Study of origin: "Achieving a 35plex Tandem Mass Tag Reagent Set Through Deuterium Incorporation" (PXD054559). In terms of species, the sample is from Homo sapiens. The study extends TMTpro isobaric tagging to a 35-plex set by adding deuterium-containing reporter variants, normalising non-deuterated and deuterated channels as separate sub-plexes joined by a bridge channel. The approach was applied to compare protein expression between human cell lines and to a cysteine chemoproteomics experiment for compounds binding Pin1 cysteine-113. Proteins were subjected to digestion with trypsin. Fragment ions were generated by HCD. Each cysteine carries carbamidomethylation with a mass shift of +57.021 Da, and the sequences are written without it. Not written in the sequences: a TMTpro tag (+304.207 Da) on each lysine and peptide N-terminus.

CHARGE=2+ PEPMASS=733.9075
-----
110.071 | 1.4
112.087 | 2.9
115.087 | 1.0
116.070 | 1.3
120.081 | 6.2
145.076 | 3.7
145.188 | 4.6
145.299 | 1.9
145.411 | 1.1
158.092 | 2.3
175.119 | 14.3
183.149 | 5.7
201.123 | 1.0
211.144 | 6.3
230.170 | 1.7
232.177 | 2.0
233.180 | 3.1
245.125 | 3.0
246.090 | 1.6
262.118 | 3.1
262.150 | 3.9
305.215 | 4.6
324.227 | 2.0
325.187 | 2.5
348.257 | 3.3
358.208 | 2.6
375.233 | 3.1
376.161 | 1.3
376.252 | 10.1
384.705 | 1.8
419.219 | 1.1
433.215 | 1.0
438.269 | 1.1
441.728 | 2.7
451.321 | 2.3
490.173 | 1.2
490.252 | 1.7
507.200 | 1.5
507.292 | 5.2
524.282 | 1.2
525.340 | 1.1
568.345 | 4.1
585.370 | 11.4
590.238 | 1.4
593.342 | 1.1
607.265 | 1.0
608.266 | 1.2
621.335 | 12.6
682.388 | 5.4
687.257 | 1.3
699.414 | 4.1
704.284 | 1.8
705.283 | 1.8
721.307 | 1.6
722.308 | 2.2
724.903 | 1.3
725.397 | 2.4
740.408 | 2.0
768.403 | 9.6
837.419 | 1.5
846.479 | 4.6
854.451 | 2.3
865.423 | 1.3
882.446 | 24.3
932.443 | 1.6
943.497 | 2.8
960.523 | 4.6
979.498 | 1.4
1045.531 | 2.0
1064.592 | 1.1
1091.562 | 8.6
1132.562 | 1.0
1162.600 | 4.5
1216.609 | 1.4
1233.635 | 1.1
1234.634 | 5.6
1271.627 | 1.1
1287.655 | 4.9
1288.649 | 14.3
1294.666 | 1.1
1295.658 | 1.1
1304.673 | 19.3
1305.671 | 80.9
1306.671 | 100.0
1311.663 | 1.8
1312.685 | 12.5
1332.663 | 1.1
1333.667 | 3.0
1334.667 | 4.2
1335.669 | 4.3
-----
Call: AMNFNPIISR - almost certain
Theoretical neutral mass: 1465.8036 Da
Mass error: -2.2 ppm
Bond coverage: 9 of 9
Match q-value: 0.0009
Protein: NAD(P)H dehydrogenase [quinone] 1 (NQO1, P15559)
Residues whose order the peaks leave open: none
Peaks accounted for: 175.119: y_1, 262.150: y_2, 375.233: y_3, 585.370: y_5, 699.414: y_6, 846.479: y_7, 960.523: y_8, 1091.562: y_9, 376.252: b_1, 507.292: b_2, 621.335: b_3, 768.403: b_4, 882.446: b_5, 979.498: b_6, 158.092: y_1-NH3, 245.125: y_2-NH3, 358.208: y_3-NH3, 568.345: y_5-NH3, 682.388: y_6-NH3, 943.497: y_8-NH3, 865.423: b_5-NH3, 348.257: a_1, 593.342: a_3, 740.408: a_4, 854.451: a_5, 724.903: p-H2O^2+, 725.397: p-NH3^2+, 324.227: int. PII, 325.187: int. NPI, 376.161: int. NFN, 438.269: int. NPII, 507.200: int. MNFN, 112.087: imm. R-NH3, 120.081: imm. F, 305.215: cleaved tag